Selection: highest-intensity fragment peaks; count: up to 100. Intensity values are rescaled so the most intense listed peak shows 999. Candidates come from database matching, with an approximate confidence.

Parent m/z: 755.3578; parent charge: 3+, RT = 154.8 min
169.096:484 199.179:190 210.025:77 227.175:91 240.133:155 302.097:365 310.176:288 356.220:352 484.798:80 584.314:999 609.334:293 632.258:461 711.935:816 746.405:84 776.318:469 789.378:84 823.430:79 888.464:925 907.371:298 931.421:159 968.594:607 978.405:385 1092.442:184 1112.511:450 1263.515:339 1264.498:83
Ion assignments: 310.176 y_2 +YK | 609.334 y_4 +WL | 746.405 y_5 +H | 888.464 y_7 +AA | 776.318 b_6 | 907.371 b_7 +M | 978.405 b_8 +A | 1092.442 b_9 +N | 1263.515 b_11 +NG | 632.258 b_11++
Suggested sequence: TREMEEMANNGIAAHWLYK
Conf.: near certain
Share of listed intensity explained: 42%
Bonds covered: 9 of 18
Protein: guanosine-3',5'-bis(diphosphate) 3'-diphosphatase (spoT, Q88C81)
Observed mass: 2263.052 Da

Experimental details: The sample comes from Pseudomonas putida KT2440. Conditions of this sample: strain: PaW85 (KT2440 isogenic); material: whole cells; genotype: truA deletion; medium: M9 glucose + casamino acids; time: mid-log phase. For digestion, trypsin was used. Spectra were acquired on LTQ Orbitrap XL.